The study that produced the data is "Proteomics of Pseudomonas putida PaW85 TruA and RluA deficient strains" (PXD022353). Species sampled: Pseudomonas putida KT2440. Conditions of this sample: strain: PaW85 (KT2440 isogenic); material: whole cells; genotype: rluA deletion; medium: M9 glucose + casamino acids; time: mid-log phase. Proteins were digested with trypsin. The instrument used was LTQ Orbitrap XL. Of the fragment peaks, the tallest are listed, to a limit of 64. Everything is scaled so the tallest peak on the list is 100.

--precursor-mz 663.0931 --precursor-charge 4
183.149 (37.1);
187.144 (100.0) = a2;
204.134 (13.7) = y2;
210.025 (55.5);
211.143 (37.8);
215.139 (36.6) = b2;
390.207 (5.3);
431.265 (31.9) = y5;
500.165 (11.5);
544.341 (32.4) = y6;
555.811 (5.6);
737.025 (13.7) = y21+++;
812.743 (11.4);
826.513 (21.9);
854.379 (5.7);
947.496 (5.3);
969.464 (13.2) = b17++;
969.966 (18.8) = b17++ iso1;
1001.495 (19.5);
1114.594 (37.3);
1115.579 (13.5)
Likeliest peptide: TLLLTHNVETLGHM[Oxidation]SC[Carbamidomethyl]NPAIGGIGK (high)
Formula: C113H189N33O36S2
Calculated monoisotopic mass: 2648.3414 Da
Explained intensity: 49%
Cleavages seen: 6 of 24
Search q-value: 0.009
Neutral mass: 2648.343 Da